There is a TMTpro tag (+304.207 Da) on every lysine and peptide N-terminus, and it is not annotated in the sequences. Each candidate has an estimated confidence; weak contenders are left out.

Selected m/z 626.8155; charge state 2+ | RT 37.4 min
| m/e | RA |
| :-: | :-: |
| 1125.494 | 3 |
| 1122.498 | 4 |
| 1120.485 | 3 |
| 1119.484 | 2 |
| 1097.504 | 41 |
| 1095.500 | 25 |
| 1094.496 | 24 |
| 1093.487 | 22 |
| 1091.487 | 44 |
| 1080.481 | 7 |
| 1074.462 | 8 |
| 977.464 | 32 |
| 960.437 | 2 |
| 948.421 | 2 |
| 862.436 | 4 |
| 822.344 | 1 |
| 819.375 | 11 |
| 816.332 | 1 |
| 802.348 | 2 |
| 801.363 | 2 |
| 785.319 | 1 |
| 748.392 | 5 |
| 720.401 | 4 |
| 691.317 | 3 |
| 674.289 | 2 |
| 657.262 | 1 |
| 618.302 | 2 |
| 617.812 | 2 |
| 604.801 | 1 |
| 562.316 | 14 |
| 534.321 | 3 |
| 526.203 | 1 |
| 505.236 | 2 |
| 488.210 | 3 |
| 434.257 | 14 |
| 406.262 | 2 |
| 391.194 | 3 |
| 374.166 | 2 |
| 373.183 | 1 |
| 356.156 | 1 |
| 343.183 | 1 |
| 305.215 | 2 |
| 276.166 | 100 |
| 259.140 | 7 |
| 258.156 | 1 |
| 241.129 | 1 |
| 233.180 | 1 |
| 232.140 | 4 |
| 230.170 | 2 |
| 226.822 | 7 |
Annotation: {"y2": 276.17, "y3": 391.19, "y4": 505.24, "y5": 691.32, "y6": 819.38, "b1": 434.26, "b2": 562.32, "b3": 748.39, "b4": 862.44, "b5": 977.46, "y2-H2O": 258.16, "y2-NH3": 259.14, "y3-H2O": 373.18, "y3-NH3": 374.17, "y4-NH3": 488.21, "y5-NH3": 674.29, "y6-H2O": 801.36, "y6-NH3": 802.35, "b5-NH3": 960.44, "a1": 406.26, "a2": 534.32, "a3": 720.40, "parent-H2O²⁺": 617.81, "parent-NH3²⁺": 618.30, "intact tag": 305.22}
Potential peptides:
1. EQWNDTR 99%
PTMs: only the fixed ones
Mass error: -0.3 ppm
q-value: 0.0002
Order taken from the database: T6-R7

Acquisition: enzyme=trypsin. Data were collected on Orbitrap Fusion Lumos.